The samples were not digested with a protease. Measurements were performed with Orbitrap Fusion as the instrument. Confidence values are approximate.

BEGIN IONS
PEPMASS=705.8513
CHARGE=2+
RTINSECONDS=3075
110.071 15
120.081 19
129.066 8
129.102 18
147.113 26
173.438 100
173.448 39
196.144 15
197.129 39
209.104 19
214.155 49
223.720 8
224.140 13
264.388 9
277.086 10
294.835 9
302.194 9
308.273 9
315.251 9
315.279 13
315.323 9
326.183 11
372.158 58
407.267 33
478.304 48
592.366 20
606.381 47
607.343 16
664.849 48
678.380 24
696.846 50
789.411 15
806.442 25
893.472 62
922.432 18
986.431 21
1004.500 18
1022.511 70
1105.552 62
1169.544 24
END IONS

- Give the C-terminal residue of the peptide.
  K = lysine.

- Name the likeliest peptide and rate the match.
  * QIM(ox)ESQAEAFLK	0.99

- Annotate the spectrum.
  1022.51 -> y9, 893.47 -> y8, 1105.55 -> y10-CH4SO, 372.16 -> b3-NH3, 696.85 -> p-H2O^2+, 214.16 -> a2, 478.30 -> y4, 407.27 -> y3, 147.11 -> y1, 806.44 -> y7, 678.38 -> y6, 1169.54 -> y10, 986.43 -> b9-H2O, 120.08 -> immonium F, 1004.50 -> y9-H2O, 129.10 -> y1-H2O, 607.34 -> y5, 789.41 -> y7-NH3, 224.14 -> b2-H2O, 277.09 -> int. M(ox)E

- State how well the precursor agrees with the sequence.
  +1.4 ppm, based on a calculated m/z of 705.8503.

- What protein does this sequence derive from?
  E3 ubiquitin-protein ligase TTC3 (TTC3, P53804), residues 1657 to 1668.

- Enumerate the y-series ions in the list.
  y1, y3, y4, y5, y6, y7, y8, y9 and y10.